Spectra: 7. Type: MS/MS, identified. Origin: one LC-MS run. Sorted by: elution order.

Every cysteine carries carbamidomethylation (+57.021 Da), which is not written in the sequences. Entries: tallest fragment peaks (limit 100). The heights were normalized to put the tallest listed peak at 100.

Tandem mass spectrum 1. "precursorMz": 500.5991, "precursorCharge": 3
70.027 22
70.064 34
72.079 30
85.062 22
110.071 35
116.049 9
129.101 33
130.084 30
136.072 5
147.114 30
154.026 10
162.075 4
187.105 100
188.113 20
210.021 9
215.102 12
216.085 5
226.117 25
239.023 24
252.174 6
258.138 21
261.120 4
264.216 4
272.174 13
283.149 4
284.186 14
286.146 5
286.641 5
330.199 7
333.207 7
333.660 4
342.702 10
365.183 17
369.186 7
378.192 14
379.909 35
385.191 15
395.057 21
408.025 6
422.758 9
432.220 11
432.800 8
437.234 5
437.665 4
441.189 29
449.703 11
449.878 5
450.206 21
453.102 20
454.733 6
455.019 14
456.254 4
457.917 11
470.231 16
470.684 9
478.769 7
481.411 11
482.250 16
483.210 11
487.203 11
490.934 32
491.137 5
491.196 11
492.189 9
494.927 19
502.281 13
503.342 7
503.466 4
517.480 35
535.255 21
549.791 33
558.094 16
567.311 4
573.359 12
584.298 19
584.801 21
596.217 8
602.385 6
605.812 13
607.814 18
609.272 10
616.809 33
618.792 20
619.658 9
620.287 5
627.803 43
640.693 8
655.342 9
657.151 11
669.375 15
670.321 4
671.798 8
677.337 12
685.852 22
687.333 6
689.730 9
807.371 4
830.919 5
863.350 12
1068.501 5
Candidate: ERPDREDVAVSVK
Posterior probability: 0.99
Elemental formula: C62H106N20O23
Matched intensity: 26%
Organism: Haloferax mediterranei
Marked peaks:
- b11++, 627.80
- immonium P, 70.06
- y1-H2O, 129.10
- y1, 147.11
- immonium V, 72.08
- y1-NH3, 130.08
- b7-NH3++, 441.19
- b10++ isotope, 584.80
- b11-H2O++, 618.79
- b10++, 584.30
- precursor-NH3+++, 494.93
- y11++, 607.81
- b12++, 677.34
- b7++, 449.70
- int. RPD, 369.19
- y3, 333.21
- y6, 602.39
- b9, 1068.50
- b2, 286.15

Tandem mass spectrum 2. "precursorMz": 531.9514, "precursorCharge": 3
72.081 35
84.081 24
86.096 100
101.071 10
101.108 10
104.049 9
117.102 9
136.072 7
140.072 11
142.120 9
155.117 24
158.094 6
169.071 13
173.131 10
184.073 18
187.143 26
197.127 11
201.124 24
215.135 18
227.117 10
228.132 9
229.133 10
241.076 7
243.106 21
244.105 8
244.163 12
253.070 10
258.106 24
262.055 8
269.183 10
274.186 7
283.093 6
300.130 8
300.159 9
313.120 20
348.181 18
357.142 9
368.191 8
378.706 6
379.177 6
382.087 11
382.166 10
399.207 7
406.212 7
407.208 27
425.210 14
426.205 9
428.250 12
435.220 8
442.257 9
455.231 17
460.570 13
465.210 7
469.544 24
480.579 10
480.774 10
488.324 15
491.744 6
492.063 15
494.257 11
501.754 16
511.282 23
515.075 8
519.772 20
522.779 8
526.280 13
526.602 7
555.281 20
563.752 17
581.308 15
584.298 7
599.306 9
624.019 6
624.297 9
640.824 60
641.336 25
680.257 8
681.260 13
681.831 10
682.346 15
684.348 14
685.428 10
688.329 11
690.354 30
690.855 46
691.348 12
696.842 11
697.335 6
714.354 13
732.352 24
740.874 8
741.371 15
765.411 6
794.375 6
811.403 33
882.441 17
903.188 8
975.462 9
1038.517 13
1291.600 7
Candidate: ITVNGAGVAPHSESVR
Posterior probability: 0.99
Elemental formula: C67H112N22O23
Matched intensity: 41%
Organism: Haloferax mediterranei
Marked peaks:
- immonium L/I, 86.10
- y13++, 640.82
- y14++ isotope, 690.86
- immonium V, 72.08
- y7, 811.40
- y14++, 690.35
- a2, 187.14
- y15-NH3++, 732.35
- y11++, 555.28
- y10++, 519.77
- b2, 215.14
- y8, 882.44
- precursor-NH3+++, 526.28
- y14+++, 460.57
- y6, 714.35
- y10, 1038.52
- b4, 428.25
- y15+++, 494.26
- b2-H2O, 197.13
- y14-NH3++, 681.83
- int. AGV, 228.13
- int. NGAG, 300.13
- y15++, 740.87
- y7++, 406.21
- y2, 274.19
- y7-NH3, 794.38
- b9-H2O, 765.41
- y1-NH3, 158.09
- y6-NH3, 697.34

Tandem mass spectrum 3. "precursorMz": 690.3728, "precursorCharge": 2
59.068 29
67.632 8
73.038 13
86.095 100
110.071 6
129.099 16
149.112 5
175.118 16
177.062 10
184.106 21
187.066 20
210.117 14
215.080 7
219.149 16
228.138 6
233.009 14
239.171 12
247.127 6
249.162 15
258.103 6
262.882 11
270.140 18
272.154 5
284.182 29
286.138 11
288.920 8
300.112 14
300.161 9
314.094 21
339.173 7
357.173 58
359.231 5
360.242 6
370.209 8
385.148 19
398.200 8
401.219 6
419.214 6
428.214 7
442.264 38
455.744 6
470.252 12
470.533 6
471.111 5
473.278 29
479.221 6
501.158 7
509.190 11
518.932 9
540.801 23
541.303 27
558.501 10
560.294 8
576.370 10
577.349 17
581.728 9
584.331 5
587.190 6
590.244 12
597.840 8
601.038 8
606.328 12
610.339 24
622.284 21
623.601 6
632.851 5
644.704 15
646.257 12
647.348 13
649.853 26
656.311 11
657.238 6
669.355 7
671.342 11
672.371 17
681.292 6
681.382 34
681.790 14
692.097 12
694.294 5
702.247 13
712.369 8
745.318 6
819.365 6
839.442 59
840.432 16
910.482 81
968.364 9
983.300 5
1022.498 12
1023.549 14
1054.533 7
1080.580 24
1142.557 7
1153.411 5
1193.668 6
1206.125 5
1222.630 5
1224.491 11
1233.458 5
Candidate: DAIGIAGTAHNALR
Posterior probability: 0.99
Elemental formula: C58H98N20O19
Matched intensity: 42%
Organism: Haloferax mediterranei
Marked peaks:
- immonium L/I, 86.10
- y9, 910.48
- y8, 839.44
- b4, 357.17
- a5, 442.26
- y6, 681.38
- y4, 473.28
- b6, 541.30
- y5, 610.34
- y11, 1080.58
- y11++, 540.80
- b2, 187.07
- y1, 175.12
- y10, 1023.55
- b5, 470.25
- b3, 300.16
- b4-H2O, 339.17
- y12, 1193.67
- y9++, 455.74
- immonium H, 110.07
- y3, 359.23
- y13++, 632.85
- a3, 272.15

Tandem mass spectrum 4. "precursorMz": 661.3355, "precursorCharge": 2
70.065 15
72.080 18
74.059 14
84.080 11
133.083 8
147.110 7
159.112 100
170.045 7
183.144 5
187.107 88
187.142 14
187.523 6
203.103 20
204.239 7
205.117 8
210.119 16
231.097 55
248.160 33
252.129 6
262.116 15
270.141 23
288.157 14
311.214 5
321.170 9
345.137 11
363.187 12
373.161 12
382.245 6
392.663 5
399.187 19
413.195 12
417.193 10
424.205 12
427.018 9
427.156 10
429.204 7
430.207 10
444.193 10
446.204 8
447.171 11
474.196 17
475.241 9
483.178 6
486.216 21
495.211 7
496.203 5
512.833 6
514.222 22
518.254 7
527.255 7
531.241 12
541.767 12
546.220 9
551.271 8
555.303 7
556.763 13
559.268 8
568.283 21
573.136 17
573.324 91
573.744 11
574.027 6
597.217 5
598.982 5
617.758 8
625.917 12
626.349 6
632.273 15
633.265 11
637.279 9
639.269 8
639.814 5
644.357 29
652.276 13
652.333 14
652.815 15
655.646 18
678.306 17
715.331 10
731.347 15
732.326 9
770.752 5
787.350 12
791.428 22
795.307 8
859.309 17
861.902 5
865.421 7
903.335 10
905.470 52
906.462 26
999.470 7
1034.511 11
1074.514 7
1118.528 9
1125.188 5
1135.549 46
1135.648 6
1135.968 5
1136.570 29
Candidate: SVTENFAPLDTK
Posterior probability: 0.99
Elemental formula: C58H92N14O21
Matched intensity: 58%
Organism: Haloferax mediterranei
Marked peaks:
- a2, 159.11
- y5, 573.32
- b2, 187.11
- int. TE, 231.10
- y8, 905.47
- y10, 1135.55
- y2, 248.16
- y6, 644.36
- b3-H2O, 270.14
- y7, 791.43
- b5-NH3, 514.22
- y10++, 568.28
- int. TE-CO, 203.10
- b4-H2O, 399.19
- immonium V, 72.08
- b6, 678.31
- precursor-NH3++, 652.82
- int. NF, 262.12
- immonium P, 70.07
- b3, 288.16
- immonium T, 74.06
- precursor-H2O++, 652.33
- y3, 363.19
- b5, 531.24
- immonium K-NH3, 84.08
- y9, 1034.51
- int. TEN, 345.14
- int. NFAP, 430.21
- b4, 417.19
- b7-NH3, 732.33
- y10-NH3, 1118.53
- y5-H2O, 555.30
- y1, 147.11
- b10, 1074.51
- y6-H2O, 626.35

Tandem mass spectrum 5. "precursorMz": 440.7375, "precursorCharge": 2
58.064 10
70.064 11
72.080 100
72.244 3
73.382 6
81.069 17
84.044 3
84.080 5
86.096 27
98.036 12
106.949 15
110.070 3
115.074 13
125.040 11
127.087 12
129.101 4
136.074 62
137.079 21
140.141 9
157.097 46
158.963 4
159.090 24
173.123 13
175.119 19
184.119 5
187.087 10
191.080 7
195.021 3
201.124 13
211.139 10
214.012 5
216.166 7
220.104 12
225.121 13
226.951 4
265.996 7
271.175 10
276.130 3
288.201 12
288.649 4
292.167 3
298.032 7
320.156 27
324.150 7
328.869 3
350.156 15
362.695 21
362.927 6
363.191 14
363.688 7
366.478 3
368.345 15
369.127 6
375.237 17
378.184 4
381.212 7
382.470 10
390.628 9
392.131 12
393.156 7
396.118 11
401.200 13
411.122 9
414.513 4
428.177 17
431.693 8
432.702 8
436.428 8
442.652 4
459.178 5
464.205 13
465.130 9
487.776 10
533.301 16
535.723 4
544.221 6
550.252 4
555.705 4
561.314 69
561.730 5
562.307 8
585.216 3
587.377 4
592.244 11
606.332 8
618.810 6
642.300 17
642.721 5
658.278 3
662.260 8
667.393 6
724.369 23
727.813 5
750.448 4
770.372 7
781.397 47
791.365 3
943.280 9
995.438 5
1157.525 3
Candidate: VGYWSLR
Posterior probability: 0.99
Elemental formula: C42H61N11O10
Matched intensity: 44%
Organism: Haloferax mediterranei
Marked peaks:
- immonium V, 72.08
- y4, 561.31
- immonium Y, 136.07
- y6, 781.40
- b2, 157.10
- immonium L/I, 86.10
- b3, 320.16
- immonium W, 159.09
- y5, 724.37
- y5++, 362.70
- y1, 175.12
- y3, 375.24
- int. SL, 201.12
- y2, 288.20
- y2-NH3, 271.18
- a2, 129.10
- a3, 292.17

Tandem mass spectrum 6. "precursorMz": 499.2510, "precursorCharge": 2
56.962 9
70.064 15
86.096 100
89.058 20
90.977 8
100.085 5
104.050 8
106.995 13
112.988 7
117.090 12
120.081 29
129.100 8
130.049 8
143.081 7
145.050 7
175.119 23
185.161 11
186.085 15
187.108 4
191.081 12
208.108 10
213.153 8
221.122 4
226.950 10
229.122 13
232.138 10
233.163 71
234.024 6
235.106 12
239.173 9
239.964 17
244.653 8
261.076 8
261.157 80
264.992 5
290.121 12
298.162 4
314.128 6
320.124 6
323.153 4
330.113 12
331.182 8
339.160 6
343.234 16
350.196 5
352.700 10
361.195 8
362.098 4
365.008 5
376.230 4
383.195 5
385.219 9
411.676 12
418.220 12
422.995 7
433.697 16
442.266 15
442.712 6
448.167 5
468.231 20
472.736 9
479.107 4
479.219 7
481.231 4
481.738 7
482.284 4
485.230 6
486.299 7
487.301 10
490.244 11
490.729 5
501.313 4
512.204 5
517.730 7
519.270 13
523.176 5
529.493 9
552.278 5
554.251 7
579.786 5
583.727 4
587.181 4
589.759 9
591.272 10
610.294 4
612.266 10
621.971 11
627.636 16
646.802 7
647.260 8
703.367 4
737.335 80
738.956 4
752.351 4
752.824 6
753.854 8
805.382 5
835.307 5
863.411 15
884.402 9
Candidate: LFSMTGWR
Posterior probability: 0.99
Elemental formula: C46H68N12O11S
Matched intensity: 42%
Organism: Haloferax mediterranei
Marked peaks:
- immonium L/I, 86.10
- y6, 737.34
- b2, 261.16
- a2, 233.16
- immonium F, 120.08
- y1, 175.12
- y7-H2O++, 433.70
- y4, 519.27
- int. FS, 235.11
- y3, 418.22
- precursor-H2O++, 490.24
- y7, 884.40
- y2, 361.20
- immonium M, 104.05
- int. SMT, 320.12
- y7++, 442.71
- b7-H2O, 805.38
- precursor-NH3++, 490.73

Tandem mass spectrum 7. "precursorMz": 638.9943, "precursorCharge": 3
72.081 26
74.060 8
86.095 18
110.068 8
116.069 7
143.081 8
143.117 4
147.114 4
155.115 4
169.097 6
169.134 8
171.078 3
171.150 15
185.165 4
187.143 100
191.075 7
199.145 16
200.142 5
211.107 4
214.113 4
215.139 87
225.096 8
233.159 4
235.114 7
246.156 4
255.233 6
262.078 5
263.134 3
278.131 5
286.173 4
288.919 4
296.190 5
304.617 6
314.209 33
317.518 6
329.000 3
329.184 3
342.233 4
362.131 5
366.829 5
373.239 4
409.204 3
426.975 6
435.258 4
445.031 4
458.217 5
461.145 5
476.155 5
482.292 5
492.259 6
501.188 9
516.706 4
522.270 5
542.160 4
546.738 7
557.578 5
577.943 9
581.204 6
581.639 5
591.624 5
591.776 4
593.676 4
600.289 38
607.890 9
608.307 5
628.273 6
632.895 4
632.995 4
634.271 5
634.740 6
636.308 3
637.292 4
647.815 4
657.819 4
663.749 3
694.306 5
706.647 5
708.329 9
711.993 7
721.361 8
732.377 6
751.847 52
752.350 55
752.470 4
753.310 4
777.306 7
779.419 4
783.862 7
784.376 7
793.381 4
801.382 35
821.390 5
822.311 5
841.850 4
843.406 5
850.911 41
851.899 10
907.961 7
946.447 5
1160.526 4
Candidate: TLVVSTDPAHSLGDAFER
Posterior probability: 0.90
Elemental formula: C83H131N23O29
Matched intensity: 59%
Organism: Haloferax mediterranei
Marked peaks:
- a2, 187.14
- b2, 215.14
- y14++ isotope, 752.35
- y14++, 751.85
- y16++, 850.91
- y11++, 600.29
- y15++, 801.38
- b3, 314.21
- immonium V, 72.08
- immonium L/I, 86.10
- int. VV, 199.15
- int. VV-CO, 171.15
- y13++, 708.33
- int. HS, 225.10
- a1, 74.06
- int. PA, 169.10
- b5-H2O, 482.29
- y6, 694.31
- y4, 522.27
- precursor-H2O+++, 633.00
- y11-NH3++, 591.78
- y12++, 657.82
- y5, 637.29
- int. VVS, 286.17

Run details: Sample species: Haloferax mediterranei ATCC 33500. Sample conditions: strain: R-4 (ATCC 33500); material: membrane fraction (detergent micelles); genotype: wild type; treatment: anaerobic with 50 mM nitrate (denitrifying); time: 6 days anaerobic incubation; medium: 20% salt water with 0.5% yeast extract; extract: Triton X-100 solubilised membrane proteins; method: reversed-phase peptide LC, positive ESI QTOF, Auto MS/MS. Protein cleavage by trypsin. For these spectra the fragmentation method was CID.